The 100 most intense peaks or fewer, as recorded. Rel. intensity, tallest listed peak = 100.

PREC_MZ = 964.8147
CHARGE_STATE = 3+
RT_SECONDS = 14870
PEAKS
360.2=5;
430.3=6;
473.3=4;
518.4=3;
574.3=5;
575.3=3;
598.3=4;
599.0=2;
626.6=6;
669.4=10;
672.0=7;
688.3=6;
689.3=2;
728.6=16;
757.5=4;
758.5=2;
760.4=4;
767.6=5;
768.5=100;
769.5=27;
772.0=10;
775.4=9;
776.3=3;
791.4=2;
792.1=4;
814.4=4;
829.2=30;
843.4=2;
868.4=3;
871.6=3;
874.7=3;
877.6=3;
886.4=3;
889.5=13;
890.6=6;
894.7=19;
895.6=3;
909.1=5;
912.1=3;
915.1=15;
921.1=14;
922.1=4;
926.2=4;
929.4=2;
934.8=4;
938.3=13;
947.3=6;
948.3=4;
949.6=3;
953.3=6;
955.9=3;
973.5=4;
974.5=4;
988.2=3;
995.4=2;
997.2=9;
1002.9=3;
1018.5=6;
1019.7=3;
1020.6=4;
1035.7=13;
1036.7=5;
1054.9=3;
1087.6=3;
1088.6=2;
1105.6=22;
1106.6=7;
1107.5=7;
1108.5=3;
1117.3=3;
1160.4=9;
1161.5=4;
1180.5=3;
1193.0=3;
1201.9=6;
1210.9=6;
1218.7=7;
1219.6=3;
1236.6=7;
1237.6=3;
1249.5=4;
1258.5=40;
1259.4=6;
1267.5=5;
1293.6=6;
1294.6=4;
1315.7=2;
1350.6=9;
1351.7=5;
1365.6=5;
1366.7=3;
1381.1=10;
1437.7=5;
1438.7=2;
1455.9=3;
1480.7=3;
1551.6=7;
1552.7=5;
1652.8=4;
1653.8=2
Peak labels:
360.2	y3 +NLN
473.3	y4 +L
574.3	y5 +T
760.4	y7 +DA
889.5	y8 +E
1018.5	y9 +E
1105.6	y10 +S
1236.6	y11 +M
1293.6	y12 +G
1350.6	y13 +G
1437.7	y14 +S
430.3	b2 +[TMT6plex]-TV
669.4	b5 +PAA
768.5	b6 +V
1035.7	b9 +PGI
1455.9	b12 +C[Carbamidomethyl]FL
728.6	b12++
772.0	b13++ +S
829.2	b15++ +GG
894.7	b16++ +M
938.3	b17++ +S
1160.4	b21++
1381.1	b25++
1087.6	y10-H2O
1258.5	b23-H2O++
769.5	b6 M+1
890.6	y8 M+1
1036.7	b9 M+1
1106.6	y10 M+1
1237.6	y11 M+1
1294.6	y12 M+1
1351.7	y13 M+1
1438.7	y14 M+1
Top hit: [TMT6plex]-TVPAAVPGIC[Carbamidomethyl]FLSGGMSEEDATLNLN
Confidence: high
Chemical formula: C122[13C]4H203N30[15N]O42S2 | Backbone bonds with an ion: 16 of 25 | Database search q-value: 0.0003 | Protein match: Fructose-bisphosphate aldolase (Aldob, F7FHU2) | Position in protein: 291-316 | Observed mass: 2891.422 Da

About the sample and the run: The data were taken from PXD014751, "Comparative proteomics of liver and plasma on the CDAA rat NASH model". The material is from Rattus norvegicus. Sample conditions: strain: Han Wistar (RjHan:WI); time: 12 weeks on diet; diet: CDAA and CSAA animals mixed in one TMT plex. Cleaved with trypsin. Fragment spectra were generated by CID and measured on Orbitrap Fusion Lumos. Expect fragment mass errors of up to 0.5 m/z.